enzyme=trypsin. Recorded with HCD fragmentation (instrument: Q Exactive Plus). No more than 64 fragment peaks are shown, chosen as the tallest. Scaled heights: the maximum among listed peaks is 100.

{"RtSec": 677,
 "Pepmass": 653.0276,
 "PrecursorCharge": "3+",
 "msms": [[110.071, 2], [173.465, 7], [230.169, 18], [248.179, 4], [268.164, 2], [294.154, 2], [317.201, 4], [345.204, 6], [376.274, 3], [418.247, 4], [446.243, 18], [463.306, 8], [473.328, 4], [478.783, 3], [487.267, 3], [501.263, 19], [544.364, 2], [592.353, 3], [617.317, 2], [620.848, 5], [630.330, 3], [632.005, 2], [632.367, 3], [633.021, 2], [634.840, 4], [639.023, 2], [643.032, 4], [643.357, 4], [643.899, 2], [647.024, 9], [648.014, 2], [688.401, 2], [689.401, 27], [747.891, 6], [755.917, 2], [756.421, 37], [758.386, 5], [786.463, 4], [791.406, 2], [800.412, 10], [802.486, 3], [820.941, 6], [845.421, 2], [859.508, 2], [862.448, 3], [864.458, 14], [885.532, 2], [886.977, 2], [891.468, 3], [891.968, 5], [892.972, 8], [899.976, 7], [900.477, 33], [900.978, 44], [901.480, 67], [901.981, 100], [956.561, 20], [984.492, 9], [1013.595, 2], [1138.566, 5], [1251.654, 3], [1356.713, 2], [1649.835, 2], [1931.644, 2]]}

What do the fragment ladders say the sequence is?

With m/z 653.0276 and charge 3+, the precursor has a neutral mass of 1956.061 Da.

The y series is read from the C-terminus and starts from water plus a proton (19.018):
y1 376.274: +357.256 = K(+229.16)
y2 463.306: +87.032 = S
y3 592.353: +129.047 = E
y4 689.401: +97.048 = P
y5 802.486: +113.085 = L/I
y6 859.508: +57.022 = G
y7 956.561: +97.053 = P
The whole peptide (MH+) lies 1000.51 above the last y ion, matching a stretch that the mass alone does not identify

With a proton (1.007) as the starting point, the b ladder from the N-terminus reads:
b1 317.201: +316.194 = S with the terminal +229.16
b2 446.243: +129.042 = E
b4 630.330: +184.087 = maybe P + S; order not shown
b5 758.386: +128.056 = Q
b6 845.421: +87.035 = S

Across the two ladders, b 845.421 to the complement of y 956.561: 156.09 = R

Reading, N- to C-terminus: (+229.16)-SE<184.087>QSRPGLPESK(+229.16) (unresolved stretches are given as masses). Any L could be I.

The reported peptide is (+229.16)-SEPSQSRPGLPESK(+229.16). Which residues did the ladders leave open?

PS weighs 184.085, for the gap of 184.087.
Whole peptide: calculated 1956.068 Da, measured 1956.061.

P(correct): 0.99
Ions assigned: 230.169 = tag ion, 268.164 = internal PGL, 317.201 = b1, 345.204 = y4^2, 376.274 = y1, 418.247 = a2, 446.243 = b2, 463.306 = y2, 478.783 = y7^2, 501.263 = b7^2, 592.353 = y3, 630.330 = b4, 634.840 = b10^2, 647.024 = precursor-18^3, 689.401 = y4, 747.891 = b12^2, 756.421 = y12^2, 758.386 = b5, 791.406 = b13^2, 802.486 = y5, 820.941 = y13^2, 845.421 = b6, 859.508 = y6, 956.561 = y7, 984.492 = b7-17, 1138.566 = b9-17, 1251.654 = b10-17